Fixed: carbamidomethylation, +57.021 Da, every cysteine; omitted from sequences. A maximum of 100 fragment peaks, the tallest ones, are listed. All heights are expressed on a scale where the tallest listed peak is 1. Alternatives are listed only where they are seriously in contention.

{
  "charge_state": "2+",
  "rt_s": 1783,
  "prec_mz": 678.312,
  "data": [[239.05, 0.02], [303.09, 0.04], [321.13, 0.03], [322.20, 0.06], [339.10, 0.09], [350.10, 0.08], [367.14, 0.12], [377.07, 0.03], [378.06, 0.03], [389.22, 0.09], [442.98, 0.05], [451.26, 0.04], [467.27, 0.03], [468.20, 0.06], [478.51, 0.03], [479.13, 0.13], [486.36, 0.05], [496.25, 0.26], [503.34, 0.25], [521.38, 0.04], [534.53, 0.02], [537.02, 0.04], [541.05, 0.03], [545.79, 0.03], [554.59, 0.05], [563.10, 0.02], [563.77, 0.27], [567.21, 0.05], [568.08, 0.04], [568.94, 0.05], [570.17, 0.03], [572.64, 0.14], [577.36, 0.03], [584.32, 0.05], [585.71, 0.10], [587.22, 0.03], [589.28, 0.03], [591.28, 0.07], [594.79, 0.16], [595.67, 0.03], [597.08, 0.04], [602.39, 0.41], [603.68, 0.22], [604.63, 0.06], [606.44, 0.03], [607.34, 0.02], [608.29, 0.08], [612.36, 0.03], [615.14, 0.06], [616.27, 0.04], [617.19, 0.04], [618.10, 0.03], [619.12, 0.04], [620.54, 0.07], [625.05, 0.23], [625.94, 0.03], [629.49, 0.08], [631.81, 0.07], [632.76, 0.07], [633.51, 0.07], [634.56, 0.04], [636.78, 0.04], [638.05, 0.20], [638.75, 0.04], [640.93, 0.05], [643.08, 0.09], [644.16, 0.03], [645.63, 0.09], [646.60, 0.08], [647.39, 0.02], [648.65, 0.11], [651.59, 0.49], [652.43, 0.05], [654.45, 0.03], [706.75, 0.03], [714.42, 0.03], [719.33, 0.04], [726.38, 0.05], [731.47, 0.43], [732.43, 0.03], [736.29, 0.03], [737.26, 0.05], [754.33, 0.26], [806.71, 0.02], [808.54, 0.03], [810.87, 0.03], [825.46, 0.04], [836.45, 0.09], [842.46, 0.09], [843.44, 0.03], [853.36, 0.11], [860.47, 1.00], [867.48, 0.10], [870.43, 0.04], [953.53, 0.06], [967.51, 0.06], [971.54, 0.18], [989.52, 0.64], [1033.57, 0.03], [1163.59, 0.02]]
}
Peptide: (+27.99)-SNHEEEVNTLR (85%) or anything else (15%)
Mods: formylation on the N-terminus | Monoisotopic mass: 1354.6113 Da | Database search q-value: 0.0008 | Neutral mass: 1354.609 Da | Residues the ladder does not order: S1-N2, T9-R11
Peak assignments:
| m/z | ion |
|---|---|
| 339.10 | a3 |
| 350.10 | b3-NH3 |
| 367.14 | b3 |
| 389.22 | y3 |
| 468.20 | a4 |
| 479.13 | b4-NH3 |
| 496.25 | b4 |
| 503.34 | y4 |
| 563.77 | y9++ |
| 602.39 | y5 |
| 608.29 | b5-NH3 |
| 714.42 | y6-NH3 |
| 731.47 | y6 |
| 732.43 | y6 M+1 |
| 736.29 | b6-H2O |
| 737.26 | b6-NH3 |
| 754.33 | b6 |
| 842.46 | y7-H2O |
| 853.36 | b7 |
| 860.47 | y7 |
| 967.51 | b8 |
| 971.54 | y8-H2O |
| 989.52 | y8 |
| 1163.59 | b10-H2O |

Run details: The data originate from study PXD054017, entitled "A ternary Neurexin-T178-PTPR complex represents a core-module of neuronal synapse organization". Species in the dataset: Mus musculus and Rattus norvegicus. Sample details: material: brain membrane fraction; treatment: affinity purification with anti-GBRA1; method: Orbitrap Elite, CID top10. Proteolysis was carried out with trypsin. The fragment scans are low resolution (about ±0.5 m/z).